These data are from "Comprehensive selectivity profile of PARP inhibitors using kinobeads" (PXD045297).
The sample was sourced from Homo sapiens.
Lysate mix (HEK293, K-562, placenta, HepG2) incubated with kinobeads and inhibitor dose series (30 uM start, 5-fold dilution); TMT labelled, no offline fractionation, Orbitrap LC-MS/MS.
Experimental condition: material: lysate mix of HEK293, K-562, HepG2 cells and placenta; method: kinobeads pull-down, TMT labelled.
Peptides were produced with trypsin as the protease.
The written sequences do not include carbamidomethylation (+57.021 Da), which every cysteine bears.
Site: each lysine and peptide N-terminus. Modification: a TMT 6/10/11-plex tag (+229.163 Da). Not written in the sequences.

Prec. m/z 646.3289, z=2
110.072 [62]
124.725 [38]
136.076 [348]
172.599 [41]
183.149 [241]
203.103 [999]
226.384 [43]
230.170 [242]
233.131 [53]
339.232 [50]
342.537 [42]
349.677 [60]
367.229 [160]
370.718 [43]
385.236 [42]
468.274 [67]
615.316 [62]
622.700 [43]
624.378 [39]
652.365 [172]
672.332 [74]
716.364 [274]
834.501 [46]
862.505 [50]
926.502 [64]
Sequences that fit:
1. HTM(+15.99)TPIYPS (0.98)
Chemical formula: C55[13C]4H91N12[15N]O17S | Calculated monoisotopic mass: 1290.6481 Da | Bond coverage: 6 of 8 | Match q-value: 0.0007 | Source protein: Serine/threonine-protein kinase TBK1 (TBK1, Q9UHD2) | Organism: Homo sapiens | Observed mass: 1290.643 Da | Order taken from the database: P5-I6, P8-S9
Annotated peaks:
110.072 [62] Imm-H
124.725 [38] unknown
136.076 [348] Imm-Y
172.599 [41] unknown
183.149 [241] unknown
203.103 [999] y2
226.384 [43] unknown
230.170 [242] intact tag
233.131 [53] unknown
339.232 [50] a1
342.537 [42] unknown
349.677 [60] b4-H2O 2+
367.229 [160] b1
370.718 [43] unknown
385.236 [42] unknown
468.274 [67] b2
615.316 [62] b3
622.700 [43] unknown
624.378 [39] unknown
652.365 [172] b4-CH4SO
672.332 [74] unknown
716.364 [274] b4
834.501 [46] unknown
862.505 [50] b6-CH4SO
926.502 [64] b6